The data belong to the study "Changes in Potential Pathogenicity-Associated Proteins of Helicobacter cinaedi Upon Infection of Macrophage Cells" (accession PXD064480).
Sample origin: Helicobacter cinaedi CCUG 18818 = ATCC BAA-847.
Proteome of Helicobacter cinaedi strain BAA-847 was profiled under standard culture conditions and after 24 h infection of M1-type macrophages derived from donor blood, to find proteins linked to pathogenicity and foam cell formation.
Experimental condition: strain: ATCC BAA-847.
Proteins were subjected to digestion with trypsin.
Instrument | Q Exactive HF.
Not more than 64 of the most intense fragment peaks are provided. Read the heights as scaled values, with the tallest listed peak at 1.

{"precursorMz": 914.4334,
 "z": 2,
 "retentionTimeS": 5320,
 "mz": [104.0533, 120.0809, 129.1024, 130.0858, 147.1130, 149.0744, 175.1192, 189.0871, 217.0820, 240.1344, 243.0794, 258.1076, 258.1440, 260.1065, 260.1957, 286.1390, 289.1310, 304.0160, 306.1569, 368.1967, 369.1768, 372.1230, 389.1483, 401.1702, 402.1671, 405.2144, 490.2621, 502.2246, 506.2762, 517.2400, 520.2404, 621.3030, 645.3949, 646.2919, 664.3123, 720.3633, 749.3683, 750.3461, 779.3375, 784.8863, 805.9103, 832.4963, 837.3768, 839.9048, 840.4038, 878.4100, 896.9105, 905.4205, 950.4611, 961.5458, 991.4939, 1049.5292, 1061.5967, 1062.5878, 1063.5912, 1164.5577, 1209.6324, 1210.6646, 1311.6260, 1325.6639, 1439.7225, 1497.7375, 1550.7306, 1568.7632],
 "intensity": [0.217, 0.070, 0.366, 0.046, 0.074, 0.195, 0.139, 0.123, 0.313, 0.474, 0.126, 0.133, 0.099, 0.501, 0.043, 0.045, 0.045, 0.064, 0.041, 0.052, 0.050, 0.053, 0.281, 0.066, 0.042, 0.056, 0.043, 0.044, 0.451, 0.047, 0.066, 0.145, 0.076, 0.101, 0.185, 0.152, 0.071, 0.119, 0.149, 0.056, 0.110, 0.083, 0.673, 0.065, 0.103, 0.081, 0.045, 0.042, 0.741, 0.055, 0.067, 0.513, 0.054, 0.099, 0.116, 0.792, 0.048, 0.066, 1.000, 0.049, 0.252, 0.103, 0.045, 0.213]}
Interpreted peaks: y1 +R at 175.1192, y2 +M at 306.1569, y4 +SI at 506.2762, y5 +D at 621.3030, y6 +E at 750.3461, y7 +S at 837.3768, y8 +I at 950.4611, y9 +V at 1049.5292, y10 +D at 1164.5577, y11 +F at 1311.6260, y12 +K at 1439.7225, y12++ at 720.3633, y13 +E at 1568.7632, y13++ at 784.8863, b2 +MQ at 260.1065, b3 +E at 389.1483, b4 +K at 517.2400, b5 +F at 664.3123, b6 +D at 779.3375, b7 +V at 878.4100, b8 +I at 991.4939, y2-NH3 at 289.1310, y14-H2O++ at 839.9048, y14-NH3++ at 840.4038, b2-NH3 at 243.0794, b3-NH3 at 372.1230, int(SE-CO) at 189.0871, int(SE) at 217.0820, int(EK-H2O) at 240.1344, int(QE) at 258.1076, int(EK) at 258.1440, int(EKF) at 405.2144, int(EKFD) at 520.2404, immonium M at 104.0533, immonium F at 120.0809
Best match: MQEKFDVISEDSIMR
Confidence: very strong
PTMs: none
Chemical formula: C77H126N20O27S2
Calculated mass: 1826.8543 Da
Bonds covered: 12 of 14
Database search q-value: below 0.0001
Protein: Group 3 truncated hemoglobin ctb (HCBAA847_1280, A0AAI8MMU9)
Protein positions: 1-15
Protein's organism: Helicobacter cinaedi
Neutral mass: 1826.852 Da